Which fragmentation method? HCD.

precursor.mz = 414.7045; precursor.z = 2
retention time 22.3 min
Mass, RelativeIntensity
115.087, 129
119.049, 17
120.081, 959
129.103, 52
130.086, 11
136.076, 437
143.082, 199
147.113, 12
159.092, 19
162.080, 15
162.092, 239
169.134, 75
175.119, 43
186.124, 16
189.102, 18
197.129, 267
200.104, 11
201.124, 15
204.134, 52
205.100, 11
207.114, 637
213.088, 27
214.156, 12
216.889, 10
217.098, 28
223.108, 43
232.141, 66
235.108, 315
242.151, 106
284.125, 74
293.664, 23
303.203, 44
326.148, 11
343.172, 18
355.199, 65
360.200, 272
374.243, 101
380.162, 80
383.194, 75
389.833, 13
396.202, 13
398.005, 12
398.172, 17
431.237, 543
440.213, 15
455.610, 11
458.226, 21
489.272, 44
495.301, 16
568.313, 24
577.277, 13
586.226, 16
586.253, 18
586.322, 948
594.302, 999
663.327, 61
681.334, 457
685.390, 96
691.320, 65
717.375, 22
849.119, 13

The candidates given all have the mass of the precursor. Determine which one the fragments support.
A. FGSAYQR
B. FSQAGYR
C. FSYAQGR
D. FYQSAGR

C.

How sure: almost certain, 99%
Ions assigned:
ion	m/z
y1	175.119
y2	232.141
y3	360.200
y4	431.237
y5	594.302
y6	681.334
b2	235.108
b3	398.172
y3-NH3	343.172
y5-NH3	577.277
y6-H2O	663.327
b2-H2O	217.098
b3-H2O	380.162
a2	207.114
int AQ	200.104
imm F	120.081
imm Y	136.076